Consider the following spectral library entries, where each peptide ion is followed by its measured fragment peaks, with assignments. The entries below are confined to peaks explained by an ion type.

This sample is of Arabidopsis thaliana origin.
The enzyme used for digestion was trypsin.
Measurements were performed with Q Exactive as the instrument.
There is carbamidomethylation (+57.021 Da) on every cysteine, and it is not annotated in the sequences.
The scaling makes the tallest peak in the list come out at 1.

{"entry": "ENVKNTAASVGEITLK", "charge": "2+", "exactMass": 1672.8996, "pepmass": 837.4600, "ms2": [[361.251, 0.13, "y3"], [474.332, 0.10, "y4"], [536.270, 0.06, "b11++"], [567.289, 0.09, "b5-H2O"], [585.295, 0.07, "b5"], [591.798, 0.02, "b12-H2O++"], [600.802, 0.03, "b12++"], [660.396, 0.18, "y6"], [666.382, 0.26, "y13++"], [686.354, 0.04, "b6"], [698.859, 0.05, "b14-H2O++"], [715.917, 0.07, "y14++"], [739.373, 0.02, "b7-H2O"], [757.382, 0.04, "b7"], [759.467, 0.06, "y7"], [772.935, 0.05, "y15++"], [828.452, 0.67, "precursor-H2O++"], [846.495, 0.17, "y8"], [917.533, 0.27, "y9"], [988.575, 0.27, "y10"], [996.516, 0.03, "b10-H2O"], [1089.620, 0.37, "y11"], [1182.571, 0.10, "b12-H2O"], [1186.639, 0.12, "y12-NH3"], [1203.662, 1.00, "y12"], [1331.757, 0.30, "y13"]]}
Assignment confidence: 0.99

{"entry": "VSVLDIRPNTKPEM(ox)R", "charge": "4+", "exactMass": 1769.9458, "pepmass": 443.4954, "ms2": [[419.898, 0.13, "y10+++"], [484.254, 0.23, "y4-CH4SO"], [495.934, 0.22, "y12+++"], [528.960, 0.07, "y13+++"], [548.252, 0.29, "y4"], [557.969, 0.07, "y14+++"], [572.800, 0.05, "y9++"], [597.344, 0.53, "y10-CH4SO++"], [620.829, 0.04, "y10-NH3++"], [629.347, 0.60, "y10++"], [654.858, 0.44, "y11-CH4SO++"], [678.345, 0.05, "y11-NH3++"], [686.855, 0.57, "y11++"], [711.398, 0.88, "y12-CH4SO++"], [734.385, 0.07, "y12-H2O++"], [743.402, 1.00, "y12++"], [924.492, 0.07, "y8-CH4SO"], [988.490, 0.04, "y8"]]}
Assignment confidence: 0.99